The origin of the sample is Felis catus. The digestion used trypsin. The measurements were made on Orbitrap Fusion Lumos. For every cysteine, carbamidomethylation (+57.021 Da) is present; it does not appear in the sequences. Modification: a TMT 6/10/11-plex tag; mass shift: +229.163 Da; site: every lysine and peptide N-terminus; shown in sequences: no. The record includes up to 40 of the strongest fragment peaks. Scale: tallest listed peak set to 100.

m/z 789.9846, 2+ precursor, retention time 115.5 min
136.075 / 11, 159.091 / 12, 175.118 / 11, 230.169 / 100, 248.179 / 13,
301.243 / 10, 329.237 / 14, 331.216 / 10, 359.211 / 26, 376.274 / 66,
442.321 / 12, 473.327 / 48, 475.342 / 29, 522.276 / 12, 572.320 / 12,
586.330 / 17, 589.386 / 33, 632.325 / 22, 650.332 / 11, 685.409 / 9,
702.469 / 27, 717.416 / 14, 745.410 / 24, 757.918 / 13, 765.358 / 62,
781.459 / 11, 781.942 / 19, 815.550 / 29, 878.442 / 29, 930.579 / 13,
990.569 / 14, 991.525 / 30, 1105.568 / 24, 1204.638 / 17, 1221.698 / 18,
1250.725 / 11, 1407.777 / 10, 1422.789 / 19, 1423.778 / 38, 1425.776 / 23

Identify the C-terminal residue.
Lysine, i.e. K.

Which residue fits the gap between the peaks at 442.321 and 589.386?
The residue mass of phenylalanine (F) is 147.068, which matches the gap of 147.065.

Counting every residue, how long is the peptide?
Residues: 11.

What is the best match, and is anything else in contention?
VLFSSNGGIVK [high, 99%]

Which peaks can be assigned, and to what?
230.169	cleaved tag
376.274	y1
589.386	b3
475.342	y2
702.469	y5
329.237	b1
990.569	y8
442.321	b2
1250.725	y10
301.243	a1

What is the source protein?
Polypyrimidine tract-binding protein 1 (PTBP1, A0ABI8A651), residues 565 to 575.

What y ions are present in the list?
y1, y2, y5, y8 and y10.

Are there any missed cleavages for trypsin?
No.

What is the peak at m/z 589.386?
Assignment for m/z 589.386: b3, i.e. the first 3 residues (VLF), charge 1+.